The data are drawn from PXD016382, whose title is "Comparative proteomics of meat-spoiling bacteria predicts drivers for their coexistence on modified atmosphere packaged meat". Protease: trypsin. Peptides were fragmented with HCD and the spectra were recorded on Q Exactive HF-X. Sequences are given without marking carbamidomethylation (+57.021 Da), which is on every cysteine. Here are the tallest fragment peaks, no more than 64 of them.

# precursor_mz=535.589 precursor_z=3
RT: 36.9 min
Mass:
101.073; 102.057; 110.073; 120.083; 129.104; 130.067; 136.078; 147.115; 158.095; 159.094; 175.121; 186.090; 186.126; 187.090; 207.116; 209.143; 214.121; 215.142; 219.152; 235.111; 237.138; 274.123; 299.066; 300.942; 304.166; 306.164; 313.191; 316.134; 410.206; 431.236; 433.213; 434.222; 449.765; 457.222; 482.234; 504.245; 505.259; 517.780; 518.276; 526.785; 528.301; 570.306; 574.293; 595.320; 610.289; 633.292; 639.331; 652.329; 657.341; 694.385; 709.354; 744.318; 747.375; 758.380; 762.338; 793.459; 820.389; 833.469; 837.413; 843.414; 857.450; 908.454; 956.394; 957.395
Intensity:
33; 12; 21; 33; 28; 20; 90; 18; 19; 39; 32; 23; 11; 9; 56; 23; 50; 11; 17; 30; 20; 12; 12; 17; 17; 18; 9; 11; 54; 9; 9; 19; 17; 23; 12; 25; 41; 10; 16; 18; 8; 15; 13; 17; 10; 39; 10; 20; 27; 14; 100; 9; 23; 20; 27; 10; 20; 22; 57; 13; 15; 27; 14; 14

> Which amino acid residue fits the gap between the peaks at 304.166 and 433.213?
The observed gap, 129.047, agrees with the residue mass of glutamate (E), 129.043.

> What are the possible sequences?
GRNEISWEEAEER - 0.99

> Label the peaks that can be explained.
102.06 immonium E
158.10 y1-NH3
159.09 immonium W
175.12 y1
304.17 y2
433.21 y3
457.22 b4
504.25 y4
570.31 b5
633.29 y5
639.33 b6-H2O
657.34 b6
744.32 y6-H2O
762.34 y6
843.41 b7
Likely also present: VNVYLTSM[Oxidation]K [z=2] - y1 147.12, b2 214.12, b3 313.19, y4 482.23, y5 595.32, y6 758.38, y7 857.45